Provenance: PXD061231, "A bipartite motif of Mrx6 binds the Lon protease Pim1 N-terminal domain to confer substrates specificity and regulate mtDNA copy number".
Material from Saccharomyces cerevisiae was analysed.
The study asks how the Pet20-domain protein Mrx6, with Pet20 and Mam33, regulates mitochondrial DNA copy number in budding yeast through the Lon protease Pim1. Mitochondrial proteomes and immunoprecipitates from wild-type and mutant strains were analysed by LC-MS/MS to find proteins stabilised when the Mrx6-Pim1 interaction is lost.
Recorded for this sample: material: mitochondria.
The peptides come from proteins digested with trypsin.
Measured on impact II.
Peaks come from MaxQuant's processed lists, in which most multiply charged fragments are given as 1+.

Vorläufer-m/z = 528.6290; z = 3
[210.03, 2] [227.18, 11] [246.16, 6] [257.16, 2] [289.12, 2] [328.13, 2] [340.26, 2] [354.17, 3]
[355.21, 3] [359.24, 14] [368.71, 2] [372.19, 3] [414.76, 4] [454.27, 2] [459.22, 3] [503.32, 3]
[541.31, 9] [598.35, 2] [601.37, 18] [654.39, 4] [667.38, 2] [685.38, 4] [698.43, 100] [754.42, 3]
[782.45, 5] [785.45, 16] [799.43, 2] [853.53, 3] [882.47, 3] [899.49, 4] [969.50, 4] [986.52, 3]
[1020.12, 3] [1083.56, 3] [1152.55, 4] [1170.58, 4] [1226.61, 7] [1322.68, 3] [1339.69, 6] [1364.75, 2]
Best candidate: IILGSNSNSPELIAR [confident]
Formula: C68H118N20O23
Calculated monoisotopic mass: 1582.8679 Da
Mass error: -1.7 ppm
Intensity explained: 77%
Cleavages seen: 9 of 14
From protein: Required for respiratory growth protein 9, mitochondrial (RRG9, P40156)
Residues: 167-181
Organism: Saccharomyces cerevisiae
Residues the ladder does not order: G4-N6, E11-L12, A14-R15
Fragment assignments: y6 (698.43) | y5 (601.37) | y7 (785.45) | y3 (359.24) | b2 (227.18) | y12-H2O (1226.61) | y2 (246.16) | y13-H2O (1339.69) | y11-NH3 (1170.58) | y8 (899.49) | b7 (685.38) | y9-NH3 (969.50) | y10-NH3 (1083.56) | y8-NH3 (882.47) | y9 (986.52) | int. LGSN (372.19) | b3 (340.26) | b8 (799.43) | b6 (598.35) | b7-H2O (667.38)